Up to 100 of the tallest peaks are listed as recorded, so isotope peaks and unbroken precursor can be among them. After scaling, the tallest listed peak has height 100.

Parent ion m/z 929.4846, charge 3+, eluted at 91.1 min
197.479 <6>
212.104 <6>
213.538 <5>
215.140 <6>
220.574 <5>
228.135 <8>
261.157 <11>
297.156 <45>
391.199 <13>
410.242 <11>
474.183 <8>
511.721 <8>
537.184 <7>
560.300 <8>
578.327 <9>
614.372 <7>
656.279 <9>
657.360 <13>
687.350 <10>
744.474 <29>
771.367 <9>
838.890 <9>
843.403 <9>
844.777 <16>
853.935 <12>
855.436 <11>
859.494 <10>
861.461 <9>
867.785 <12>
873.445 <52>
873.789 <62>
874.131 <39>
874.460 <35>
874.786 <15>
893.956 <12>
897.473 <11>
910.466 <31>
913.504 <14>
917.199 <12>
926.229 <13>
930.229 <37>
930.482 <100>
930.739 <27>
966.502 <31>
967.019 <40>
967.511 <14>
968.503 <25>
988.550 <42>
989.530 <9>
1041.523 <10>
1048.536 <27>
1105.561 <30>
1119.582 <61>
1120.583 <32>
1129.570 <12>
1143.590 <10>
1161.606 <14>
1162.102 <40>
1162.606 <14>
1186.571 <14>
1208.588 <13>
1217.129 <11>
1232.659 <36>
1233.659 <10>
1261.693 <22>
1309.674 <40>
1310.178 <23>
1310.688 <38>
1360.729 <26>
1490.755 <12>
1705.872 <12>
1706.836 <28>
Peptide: PAPAQLNYLLTDEQIMEDLRTLNK
Probability correct: 99%
Modifications: none; Formula: C122H200N32O40S; Share of listed intensity explained: 39%; Bonds covered: 13 of 23; Source protein: Sin3 histone deacetylase corepressor complex component SDS3 (SUDS3, Q9H7L9); Location: 202-225; Species: Homo sapiens; Observed mass: 2785.432 Da; Stretches of unproven order: P1-A2, P3-Q5, N7-Y8, T11-E13, L19-L22, N23-K24
Ions assigned: 1119.582 y9 | 297.156 internal PAQ | 988.550 y8 | 1309.674 y22^2 | 1310.688 y22^2 iso2 | 1232.659 y10 | 1120.583 y9 iso1 | 966.502 y16^2 | 744.474 y6 | 1360.729 y11 | 968.503 b9 | 1310.178 y22^2 iso1 | 1161.606 y19^2 | 391.199 internal LNY | 1705.872 y14 | 1217.129 y20-NH3^2 | 410.242 internal PAQL | 261.157 y2 | 855.436 b8 | 859.494 y7 | 1233.659 y10 iso1 | 687.350 internal PAQLNY | 578.327 b6 | 560.300 y9^2 | 474.183 internal TDEQ | 614.372 y5-NH3

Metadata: Sample organism: Homo sapiens. Sample details: strain: U2OS; treatment: untreated; time: 0 h; extract: His10-SUMO-2 conjugate purification (denaturing). Digestion enzyme: trypsin. Note that fragmentation was by HCD.